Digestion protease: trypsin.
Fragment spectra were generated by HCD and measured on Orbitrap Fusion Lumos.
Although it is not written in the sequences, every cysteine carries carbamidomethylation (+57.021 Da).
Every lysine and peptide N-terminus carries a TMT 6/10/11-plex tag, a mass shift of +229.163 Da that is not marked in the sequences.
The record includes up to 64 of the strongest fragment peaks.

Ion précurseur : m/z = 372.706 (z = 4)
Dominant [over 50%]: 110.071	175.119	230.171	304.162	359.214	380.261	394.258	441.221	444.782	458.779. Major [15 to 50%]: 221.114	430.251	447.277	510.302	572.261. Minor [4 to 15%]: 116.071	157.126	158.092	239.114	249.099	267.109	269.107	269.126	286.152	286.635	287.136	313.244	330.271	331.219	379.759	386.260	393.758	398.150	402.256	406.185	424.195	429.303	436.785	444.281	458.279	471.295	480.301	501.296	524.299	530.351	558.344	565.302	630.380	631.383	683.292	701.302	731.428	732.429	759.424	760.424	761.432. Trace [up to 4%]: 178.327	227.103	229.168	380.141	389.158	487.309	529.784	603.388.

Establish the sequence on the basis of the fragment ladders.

The precursor's neutral mass is 1486.795 Da, given m/z 372.706 and charge 4+.

y series, read from the C-terminus, starting from water plus a proton (19.018):
y1 175.119: +156.101 = R
y2 304.162: +129.043 = E
y3 441.221: +137.059 = H
y4 572.261: +131.040 = M
y5 701.302: +129.041 = E
Intact peptide (MH+) less the final y ion: 786.50 = an unassigned stretch

b series, read from the N-terminus, beginning at a proton (1.007):
b1 359.214: +358.207 = E with the terminal +229.16
b2 430.251: +71.037 = A

Between the cleavages of b 430.251 and y 701.302, by the precursor mass: 357.26 = K(+229.16)

The peptide in the match is EAKEMHER, at 1486.797 Da by calculation.

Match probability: 0.99
What each peak is: y1 +R 175.119; y2 +E 304.162; y3 +H 441.221; y3++ 221.114; y4 +M 572.261; y4++ 286.635; y5 +E 701.302; y6++ +K 529.784; y7++ +A 565.302; b1 +E 359.214; b2 +A 430.251; b3++ +K 394.258; b4++ +E 458.779; b5++ +M 524.299; y1-NH3 158.092; y2-H2O 286.152; y2-NH3 287.136; y3-NH3 424.195; y5-H2O 683.292; a1 331.219; a2 402.256; internal-HE-CO 239.114; internal-HE-H2O 249.099; internal-HE 267.109; internal-MH 269.107; internal-EMH-H2O 380.141; internal-EMH 398.150; internal-AK 429.303; internal-KE 487.309; internal-AKE 558.344; Imm-H 110.071; cleaved tag 230.171